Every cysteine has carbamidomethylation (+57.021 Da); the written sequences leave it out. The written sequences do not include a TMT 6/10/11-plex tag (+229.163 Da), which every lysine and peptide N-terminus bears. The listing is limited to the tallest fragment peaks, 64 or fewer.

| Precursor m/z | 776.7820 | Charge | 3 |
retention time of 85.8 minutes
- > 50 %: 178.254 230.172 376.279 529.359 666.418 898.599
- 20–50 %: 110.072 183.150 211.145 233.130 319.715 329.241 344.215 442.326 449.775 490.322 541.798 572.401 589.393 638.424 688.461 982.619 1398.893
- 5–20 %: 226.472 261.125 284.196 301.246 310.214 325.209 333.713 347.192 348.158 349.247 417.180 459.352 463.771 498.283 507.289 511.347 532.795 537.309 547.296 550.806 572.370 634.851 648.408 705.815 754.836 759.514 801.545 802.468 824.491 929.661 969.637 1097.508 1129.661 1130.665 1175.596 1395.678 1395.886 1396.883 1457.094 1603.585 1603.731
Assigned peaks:
m/z 376.279: y1
m/z 490.322: y2
m/z 589.393: y3
m/z 688.461: y4
m/z 801.545: y5
m/z 898.599: y6
m/z 969.637: y7
m/z 1129.661: y8
m/z 329.241: b1
m/z 442.326: b2
m/z 529.359: b3
m/z 666.418: b4
m/z 333.713: b4^2
m/z 463.771: b6^2
m/z 507.289: b7^2
m/z 550.806: b8^2
m/z 572.370: y3-NH3
m/z 511.347: b3-H2O
m/z 648.408: b4-H2O
m/z 498.283: b7-H2O^2
m/z 541.798: b8-H2O^2
m/z 301.246: a1
m/z 638.424: a4
m/z 183.150: PI-CO internal
m/z 211.145: PI internal
m/z 233.130: PY-CO internal
m/z 261.125: PY internal
m/z 310.214: PIV internal
m/z 348.158: PYS internal
m/z 110.072: immonium H
m/z 230.172: tag ion
m/z 1130.665: y8 M+1
Putative peptide: VISHPYSSVCAPIVVNK
Est. probability: 99%
Mods: only the fixed ones | Molecular formula: C100[13C]8H176N24[15N]2O28S | Monoisotopic mass: 2327.3077 Da | Precursor error: +7.1 ppm | Backbone bonds with an ion: 15 of 16 | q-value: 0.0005 | Protein match: Sigma54 specific transcriptional regulator, Fis family (Dhaf_4608, B8FXK8) | Location: 144-160 | Species: Desulfitobacterium hafniense | Observed mass: 2327.324 Da | Residues whose order the peaks leave open: P5-Y6

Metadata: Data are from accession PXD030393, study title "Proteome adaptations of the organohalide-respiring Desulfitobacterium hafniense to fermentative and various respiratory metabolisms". Species: Desulfitobacterium hafniense DCB-2. Experimental condition: strain: DCB-2; material: cells; extract: OFF-Gel peptide fraction; fraction: 12. For digestion, trypsin was used. The instrument in this experiment was Orbitrap Fusion Lumos; ions were fragmented by HCD.